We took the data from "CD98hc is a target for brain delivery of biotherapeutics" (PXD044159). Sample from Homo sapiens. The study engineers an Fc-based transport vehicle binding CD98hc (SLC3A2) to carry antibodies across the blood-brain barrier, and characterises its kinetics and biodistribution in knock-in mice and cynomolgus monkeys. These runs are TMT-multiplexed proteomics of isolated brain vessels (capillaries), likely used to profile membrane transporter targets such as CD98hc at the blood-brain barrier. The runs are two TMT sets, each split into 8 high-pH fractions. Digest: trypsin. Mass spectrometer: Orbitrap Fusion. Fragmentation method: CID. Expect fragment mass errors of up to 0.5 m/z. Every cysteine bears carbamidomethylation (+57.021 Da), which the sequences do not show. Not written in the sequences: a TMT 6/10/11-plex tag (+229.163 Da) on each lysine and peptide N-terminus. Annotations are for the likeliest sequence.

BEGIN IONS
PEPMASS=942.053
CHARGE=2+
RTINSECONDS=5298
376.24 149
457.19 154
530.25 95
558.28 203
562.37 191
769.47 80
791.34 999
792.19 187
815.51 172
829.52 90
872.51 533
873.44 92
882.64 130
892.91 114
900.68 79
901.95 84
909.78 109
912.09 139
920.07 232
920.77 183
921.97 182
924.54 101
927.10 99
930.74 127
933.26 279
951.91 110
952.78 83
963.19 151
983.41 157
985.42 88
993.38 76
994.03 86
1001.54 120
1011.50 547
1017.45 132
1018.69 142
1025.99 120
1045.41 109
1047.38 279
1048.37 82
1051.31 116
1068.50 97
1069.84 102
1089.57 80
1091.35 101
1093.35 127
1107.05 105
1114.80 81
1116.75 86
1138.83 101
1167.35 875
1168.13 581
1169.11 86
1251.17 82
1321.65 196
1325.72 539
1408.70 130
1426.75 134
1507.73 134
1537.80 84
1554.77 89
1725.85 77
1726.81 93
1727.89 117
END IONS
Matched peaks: 376.24 = y1 +K, 562.37 = y3 +SV, 815.51 = y6 +PGV, 872.51 = y7 +G, 1001.54 = y8 +E, 1325.72 = y11 +PNL, 1426.75 = y12 +T, 1554.77 = y13 +Q, 457.19 = b2 +VQ, 558.28 = b3 +T, 769.47 = b5 +PN, 1011.50 = b7 +LE, 1068.50 = b8 +G, 1321.65 = b11 +PGV, 1408.70 = b12 +S, 1507.73 = b13 +V, 1537.80 = y13-17, 993.38 = b7-18, 530.25 = a3, 933.26 = precursor-18^2, 873.44 = y7 M+1
Putative peptide: VQTPNLEGPGVSVK [confident, 99%]
Modifications: only the fixed ones; Calculated mass: 1882.0930 Da; Bond coverage: 10 of 13; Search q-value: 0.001; Observed mass: 1882.091 Da; Order not fixed by the main ion series: P4-N5, P9-V11